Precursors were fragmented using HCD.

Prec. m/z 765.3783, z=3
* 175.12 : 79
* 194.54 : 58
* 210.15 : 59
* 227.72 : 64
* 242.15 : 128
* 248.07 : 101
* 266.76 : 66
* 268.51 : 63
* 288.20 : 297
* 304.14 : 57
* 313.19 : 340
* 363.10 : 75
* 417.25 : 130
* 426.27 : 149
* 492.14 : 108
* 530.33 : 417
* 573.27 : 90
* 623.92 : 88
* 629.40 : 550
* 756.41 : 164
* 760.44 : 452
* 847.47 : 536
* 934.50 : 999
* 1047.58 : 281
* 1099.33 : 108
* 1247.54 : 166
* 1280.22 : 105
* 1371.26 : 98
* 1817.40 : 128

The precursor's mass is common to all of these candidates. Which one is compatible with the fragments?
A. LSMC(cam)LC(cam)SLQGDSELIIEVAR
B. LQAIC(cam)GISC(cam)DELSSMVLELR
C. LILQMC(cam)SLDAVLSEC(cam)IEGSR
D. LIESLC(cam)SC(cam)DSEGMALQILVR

Answer: B
Matched b and y fragment ions: 1 for A, 14 for B, 1 for C and 1 for D.

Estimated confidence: very strong
What each peak is: 175.12 [y(1)] | 242.15 [b(2)] | 248.07 [SC(cam) internal] | 288.20 [y(2)] | 313.19 [b(3)] | 363.10 [SC(cam)D internal] | 417.25 [y(3)] | 426.27 [b(4)] | 492.14 [SC(cam)DE internal] | 530.33 [y(4)] | 629.40 [y(5)] | 756.41 [b(7)] | 760.44 [y(6)] | 847.47 [y(7)] | 934.50 [y(8)] | 1047.58 [y(9)] | 1247.54 [b(11)]